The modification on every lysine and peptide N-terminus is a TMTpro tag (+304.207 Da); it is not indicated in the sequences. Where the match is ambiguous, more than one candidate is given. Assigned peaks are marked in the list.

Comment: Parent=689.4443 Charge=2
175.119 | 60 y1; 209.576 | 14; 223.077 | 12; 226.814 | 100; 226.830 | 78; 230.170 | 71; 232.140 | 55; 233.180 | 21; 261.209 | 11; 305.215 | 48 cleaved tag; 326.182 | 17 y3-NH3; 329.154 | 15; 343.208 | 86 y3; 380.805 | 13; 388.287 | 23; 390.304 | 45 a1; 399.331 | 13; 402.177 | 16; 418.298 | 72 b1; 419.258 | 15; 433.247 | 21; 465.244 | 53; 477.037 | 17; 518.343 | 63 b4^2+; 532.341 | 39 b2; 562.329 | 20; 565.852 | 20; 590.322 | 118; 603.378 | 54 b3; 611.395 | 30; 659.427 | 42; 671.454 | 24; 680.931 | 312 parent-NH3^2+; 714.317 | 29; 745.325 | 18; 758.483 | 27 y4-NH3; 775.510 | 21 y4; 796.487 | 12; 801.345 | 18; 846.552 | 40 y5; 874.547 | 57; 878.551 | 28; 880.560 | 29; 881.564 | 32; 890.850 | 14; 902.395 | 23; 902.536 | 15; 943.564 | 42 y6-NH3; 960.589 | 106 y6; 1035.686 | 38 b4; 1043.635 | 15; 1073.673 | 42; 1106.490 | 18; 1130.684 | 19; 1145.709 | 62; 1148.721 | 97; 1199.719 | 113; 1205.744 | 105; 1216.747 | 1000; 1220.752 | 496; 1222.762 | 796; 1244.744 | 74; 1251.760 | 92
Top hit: LNAKPAR
Reliability: secure
Monoisotopic mass: 1376.8749 Da | Precursor neutral mass: 1376.874 Da | Order not fixed by the main ion series: P5-A6

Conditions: Proteolysis: trypsin. Measurements were performed with Orbitrap Fusion Lumos as the instrument.